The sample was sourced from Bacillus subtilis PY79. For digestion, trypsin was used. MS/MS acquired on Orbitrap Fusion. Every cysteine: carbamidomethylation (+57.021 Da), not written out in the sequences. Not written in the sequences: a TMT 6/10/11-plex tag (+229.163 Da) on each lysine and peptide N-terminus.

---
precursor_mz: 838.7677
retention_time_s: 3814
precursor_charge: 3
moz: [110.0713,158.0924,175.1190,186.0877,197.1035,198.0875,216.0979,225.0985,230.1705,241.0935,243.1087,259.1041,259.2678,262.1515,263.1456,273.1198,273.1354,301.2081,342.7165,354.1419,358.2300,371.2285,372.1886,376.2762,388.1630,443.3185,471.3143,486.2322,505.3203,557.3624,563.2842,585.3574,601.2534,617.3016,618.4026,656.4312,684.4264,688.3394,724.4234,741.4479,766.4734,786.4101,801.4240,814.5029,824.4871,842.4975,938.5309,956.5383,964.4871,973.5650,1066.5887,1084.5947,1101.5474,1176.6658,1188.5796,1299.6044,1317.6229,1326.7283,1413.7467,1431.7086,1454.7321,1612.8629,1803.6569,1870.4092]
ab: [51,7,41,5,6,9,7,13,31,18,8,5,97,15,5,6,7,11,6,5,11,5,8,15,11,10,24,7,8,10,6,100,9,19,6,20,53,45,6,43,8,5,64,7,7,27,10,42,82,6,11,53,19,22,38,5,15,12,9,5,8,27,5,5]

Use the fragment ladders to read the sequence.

With m/z 838.7677 and charge 3+, the precursor has a neutral mass of 2513.281 Da.

y series | from C-terminus | start H2O + H+ (19.018):
y1 175.1190: +156.1012 = R
y(n) 617.3016: +442.1826 = an open gap
y(n) 688.3394: +71.0378 = A
y(n) 801.4240: +113.0846 = L/I
y(n) 964.4871: +163.0631 = Y
y(n) 1101.5474: +137.0603 = H
y(n) 1188.5796: +87.0322 = S
y(n) 1317.6229: +129.0433 = E
Going from the last y ion to the whole peptide (MH+): 1196.67 = an open gap

b ladder (N-terminus first), start = proton (1.007):
b1 301.2081: +300.2008 = A with the terminal +229.16
b2 358.2300: +57.0219 = G
b3 471.3143: +113.0843 = L/I
b4 585.3574: +114.0431 = N
b5 684.4264: +99.0690 = V
b6 741.4479: +57.0215 = G
b7 842.4975: +101.0496 = T
b8 956.5383: +114.0408 = N
b9 1084.5947: +128.0564 = Q
b11 1326.7283: +242.1336 = a mass that would fit E + L/I
b12 1413.7467: +87.0184 = S

b 1084.5947 plus y 1317.6229 differs from the neutral mass plus two protons by 113.08 = L/I

These steps get as far as AGLNVGTNQLESHYLA[gap 442.1826]R, leaving the gaps open. Mass does not tell L from I, so L stands for either.

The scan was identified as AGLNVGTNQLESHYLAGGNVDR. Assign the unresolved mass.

442.1826 = GGNVD (calculated 442.181)
Whole peptide: calculated 2513.283 Da, measured 2513.281.

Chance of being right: 99%
Fragment ions: imm H (110.0713), y1-NH3 (158.0924), y1 (175.1190), internal-AGG (186.0877), internal-SH-CO (197.1035), internal-TN-H2O (198.0875), internal-TN (216.0979), internal-SH (225.0985), whole tag (230.1705), internal-NQ (243.1087), y2-NH3 (273.1198), b1 (301.2081), internal-ESH (354.1419), b2 (358.2300), y3-NH3 (372.1886), internal-SHY (388.1630), a3 (443.3185), b3 (471.3143), y4-NH3 (486.2322), a4 (557.3624), b4 (585.3574), y6 (617.3016), a5 (656.4312), b5 (684.4264), y7 (688.3394), b6-NH3 (724.4234), b6 (741.4479), y8 (801.4240), a7 (814.5029), b7-H2O (824.4871), b7 (842.4975), b8-H2O (938.5309), b8 (956.5383), y9 (964.4871), b9-H2O (1066.5887), b9 (1084.5947), y10 (1101.5474), y11 (1188.5796), y12-H2O (1299.6044), y12 (1317.6229), b11 (1326.7283), b12 (1413.7467)